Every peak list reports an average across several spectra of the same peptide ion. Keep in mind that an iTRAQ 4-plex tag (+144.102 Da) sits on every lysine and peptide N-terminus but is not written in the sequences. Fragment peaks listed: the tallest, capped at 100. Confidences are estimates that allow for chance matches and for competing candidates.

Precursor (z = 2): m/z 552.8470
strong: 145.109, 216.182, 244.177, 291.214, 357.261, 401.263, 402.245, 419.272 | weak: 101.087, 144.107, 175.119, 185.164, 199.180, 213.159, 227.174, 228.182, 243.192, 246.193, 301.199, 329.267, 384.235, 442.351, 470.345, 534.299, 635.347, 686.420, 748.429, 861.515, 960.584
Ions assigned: 145.11 whole tag, 402.25 y_2-NH3, 291.21 y_1, 419.27 y_2, 244.18 b_1, 401.26 y_2-H2O, 357.26 b_2, 216.18 a_1, 635.35 y_4, 748.43 y_5, 861.52 y_6, 534.30 y_3, 470.35 b_3, 199.18 internal LI-CO, 442.35 a_3, 686.42 b_5, 329.27 a_2, 227.17 internal LI
Rank 1: VLITDQK, 99%
Chemical formula: C44[13C]6H89N11[15N]2O14; Theoretical neutral mass: 1103.6794 Da; Bonds covered: 6 of 6; From protein: Chaperonin 60 subunit alpha 1, chloroplastic (CPN60A1, P21238); Location: 264-270; Protein's organism: Arabidopsis thaliana

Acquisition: Sample from Arabidopsis thaliana. Fragmentation type: HCD.